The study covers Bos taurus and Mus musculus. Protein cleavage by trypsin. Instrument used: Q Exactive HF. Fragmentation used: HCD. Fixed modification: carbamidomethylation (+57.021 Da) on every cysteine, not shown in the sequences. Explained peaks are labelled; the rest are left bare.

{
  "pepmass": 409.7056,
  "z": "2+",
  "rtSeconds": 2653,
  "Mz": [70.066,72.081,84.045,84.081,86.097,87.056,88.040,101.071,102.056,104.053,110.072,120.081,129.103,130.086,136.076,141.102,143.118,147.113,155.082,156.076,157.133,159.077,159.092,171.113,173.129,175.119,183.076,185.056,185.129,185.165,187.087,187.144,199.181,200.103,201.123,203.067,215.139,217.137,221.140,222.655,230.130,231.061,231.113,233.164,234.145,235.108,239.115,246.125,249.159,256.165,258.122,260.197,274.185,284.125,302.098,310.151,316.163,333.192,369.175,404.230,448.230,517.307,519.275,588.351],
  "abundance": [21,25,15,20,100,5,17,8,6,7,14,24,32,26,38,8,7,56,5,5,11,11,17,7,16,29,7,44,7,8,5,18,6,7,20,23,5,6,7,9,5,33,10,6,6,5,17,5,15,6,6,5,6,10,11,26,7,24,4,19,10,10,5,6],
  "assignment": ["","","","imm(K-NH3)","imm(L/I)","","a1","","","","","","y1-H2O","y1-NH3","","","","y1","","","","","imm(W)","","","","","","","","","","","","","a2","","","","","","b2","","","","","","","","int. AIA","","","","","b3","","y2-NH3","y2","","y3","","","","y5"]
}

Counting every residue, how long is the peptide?
Its length is 7 residues.

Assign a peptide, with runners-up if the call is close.
DDAIAWK, 0.98

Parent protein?
Pleckstrin homology domain-containing family B member 1 (Plekhb1, Q9QYE9, Mus musculus), residues 114 to 120; the same sequence is also encoded elsewhere (other genes: 1).

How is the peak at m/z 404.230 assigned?
Peak at m/z 404.230, assigned y3: the last 3 residues (AWK), charge 1+.

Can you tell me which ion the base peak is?
You are looking at imm(L/I) at m/z 86.097, which corresponds to the immonium ion of leucine or isoleucine.

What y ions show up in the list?
y1, y2, y3 and y5.